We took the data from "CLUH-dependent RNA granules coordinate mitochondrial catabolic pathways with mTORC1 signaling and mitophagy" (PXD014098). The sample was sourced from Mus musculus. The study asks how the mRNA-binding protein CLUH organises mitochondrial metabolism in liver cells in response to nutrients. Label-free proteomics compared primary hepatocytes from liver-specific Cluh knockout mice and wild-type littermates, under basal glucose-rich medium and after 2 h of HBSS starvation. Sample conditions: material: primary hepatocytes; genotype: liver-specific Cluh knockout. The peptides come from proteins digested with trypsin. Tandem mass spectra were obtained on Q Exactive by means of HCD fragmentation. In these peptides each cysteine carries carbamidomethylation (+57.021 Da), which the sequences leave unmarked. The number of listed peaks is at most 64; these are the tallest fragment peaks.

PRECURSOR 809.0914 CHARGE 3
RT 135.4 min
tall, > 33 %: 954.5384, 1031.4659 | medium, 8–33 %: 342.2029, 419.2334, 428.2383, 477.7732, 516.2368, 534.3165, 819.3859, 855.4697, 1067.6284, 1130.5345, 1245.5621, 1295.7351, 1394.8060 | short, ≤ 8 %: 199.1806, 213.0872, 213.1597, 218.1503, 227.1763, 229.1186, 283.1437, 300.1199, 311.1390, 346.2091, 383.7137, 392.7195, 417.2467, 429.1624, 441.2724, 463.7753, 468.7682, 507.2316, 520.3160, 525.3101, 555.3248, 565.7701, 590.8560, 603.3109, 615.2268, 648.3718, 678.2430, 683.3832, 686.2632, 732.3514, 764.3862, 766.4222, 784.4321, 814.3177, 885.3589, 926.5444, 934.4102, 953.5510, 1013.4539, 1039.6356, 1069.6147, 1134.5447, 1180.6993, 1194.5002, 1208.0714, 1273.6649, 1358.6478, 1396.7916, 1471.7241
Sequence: RLVGQ[+0.9840]GATAVLLDVPDSEGEAQAK (good, 95%)
Mods: deamidation on Q5; Precursor mass error: +1.1 ppm; Explained intensity: 93%; Backbone bonds with an ion: 16 of 23; From protein: 3-hydroxyacyl-CoA dehydrogenase type-2 (Hsd17b10, A2AFQ2); Observed mass: 2424.252 Da; Residues the ladder does not order: R1-Q5, G6-A7, G19-E20, A23-K24
Peaks accounted for: 1031.4659 -> y10, 954.5384 -> b10, 855.4697 -> b9, 1295.7351 -> b13, 516.2368 -> y10 2+, 477.7732 -> b10 2+, 419.2334 -> b9-H2O 2+, 1245.5621 -> y12, 1067.6284 -> b11, 534.3165 -> b11 2+, 342.2029 -> LLD internal, 1394.8060 -> b14, 819.3859 -> y8, 428.2383 -> b9 2+, 1130.5345 -> y11, 603.3109 -> y6, 417.2467 -> y4, 1358.6478 -> y13, 934.4102 -> y9, 383.7137 -> b8-H2O 2+, 784.4321 -> b8, 766.4222 -> b8-H2O, 926.5444 -> a10, 590.8560 -> b12 2+, 213.0872 -> PD internal, 683.3832 -> b7, 1013.4539 -> y10-H2O, 227.1763 -> LL internal, 565.7701 -> y11 2+, 507.2316 -> y10-H2O 2+, 732.3514 -> y7, 555.3248 -> b5, 213.1597 -> LV internal, 441.2724 -> VLLD internal, 1471.7241 -> y14, 218.1503 -> y2, 392.7195 -> b8 2+, 1180.6993 -> b12, 648.3718 -> b13 2+, 346.2091 -> y3, 615.2268 -> PDSEGE internal, 199.1806 -> LL-CO internal, 468.7682 -> b10-H2O 2+, 229.1186 -> LD internal, 429.1624 -> PDSE internal, 300.1199 -> PDS internal, 525.3101 -> b11-H2O 2+